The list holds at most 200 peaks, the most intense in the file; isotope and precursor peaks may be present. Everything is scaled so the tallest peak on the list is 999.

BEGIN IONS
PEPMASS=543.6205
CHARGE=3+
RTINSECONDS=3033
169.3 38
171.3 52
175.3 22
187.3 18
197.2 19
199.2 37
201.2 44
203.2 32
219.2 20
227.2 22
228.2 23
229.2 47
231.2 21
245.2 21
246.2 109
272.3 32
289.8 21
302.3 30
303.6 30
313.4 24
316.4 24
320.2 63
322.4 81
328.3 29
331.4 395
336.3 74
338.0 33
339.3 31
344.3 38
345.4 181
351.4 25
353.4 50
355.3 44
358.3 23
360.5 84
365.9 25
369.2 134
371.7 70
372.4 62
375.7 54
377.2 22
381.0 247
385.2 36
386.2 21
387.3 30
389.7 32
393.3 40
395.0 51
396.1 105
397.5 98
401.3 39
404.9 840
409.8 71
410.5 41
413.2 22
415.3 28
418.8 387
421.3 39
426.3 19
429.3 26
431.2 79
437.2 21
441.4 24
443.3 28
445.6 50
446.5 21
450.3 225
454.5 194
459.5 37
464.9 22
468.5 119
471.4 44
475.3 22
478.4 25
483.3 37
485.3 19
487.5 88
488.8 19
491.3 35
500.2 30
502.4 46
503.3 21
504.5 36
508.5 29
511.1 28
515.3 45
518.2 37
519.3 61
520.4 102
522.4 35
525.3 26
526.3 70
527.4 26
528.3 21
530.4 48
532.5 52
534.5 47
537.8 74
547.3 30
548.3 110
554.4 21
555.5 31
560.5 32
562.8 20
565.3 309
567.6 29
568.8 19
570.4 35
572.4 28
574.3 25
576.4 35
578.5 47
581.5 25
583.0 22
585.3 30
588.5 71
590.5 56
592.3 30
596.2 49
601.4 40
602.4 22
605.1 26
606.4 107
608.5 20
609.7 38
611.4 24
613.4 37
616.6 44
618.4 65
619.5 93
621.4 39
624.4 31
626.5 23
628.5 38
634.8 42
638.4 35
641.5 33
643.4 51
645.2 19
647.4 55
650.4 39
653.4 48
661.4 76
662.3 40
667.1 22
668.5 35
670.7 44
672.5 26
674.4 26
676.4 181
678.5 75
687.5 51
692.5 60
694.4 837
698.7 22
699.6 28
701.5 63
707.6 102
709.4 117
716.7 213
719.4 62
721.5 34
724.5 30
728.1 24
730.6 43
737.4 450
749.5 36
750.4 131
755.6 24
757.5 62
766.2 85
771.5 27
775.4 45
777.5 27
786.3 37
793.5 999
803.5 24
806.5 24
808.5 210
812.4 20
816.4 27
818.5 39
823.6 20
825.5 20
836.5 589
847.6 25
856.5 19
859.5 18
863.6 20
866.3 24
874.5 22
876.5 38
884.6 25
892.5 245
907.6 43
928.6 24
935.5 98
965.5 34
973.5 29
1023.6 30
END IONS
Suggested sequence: SKRFSMVVEDGFVK
Confidence: firm
Chemical formula: C73H117N19O21S | Bond coverage: 8 of 13 | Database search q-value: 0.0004 | From protein: Peroxiredoxin-5 (PRDX5, A0A6J0UH51) | Precursor neutral mass: 1627.840 Da
Interpreted peaks: 246.2 -> y2 | 369.2 -> b6++ | 397.5 -> y7++ | 418.8 -> b7++ | 450.3 -> y4 | 468.5 -> b8++ | 548.3 -> y5-NH3 | 565.3 -> y5 | 606.4 -> b5 | 676.4 -> y6-H2O | 694.4 -> y6 | 707.6 -> y12++ | 709.4 -> a6 | 737.4 -> b6 | 793.5 -> y7 | 836.5 -> b7 | 892.5 -> y8 | 935.5 -> b8 | 1023.6 -> y9

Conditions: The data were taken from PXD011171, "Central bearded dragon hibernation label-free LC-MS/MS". Sample origin: Pogona vitticeps. The digesting enzyme was trypsin. Run on Orbitrap Fusion Lumos. Fragment tolerance: 0.5 m/z.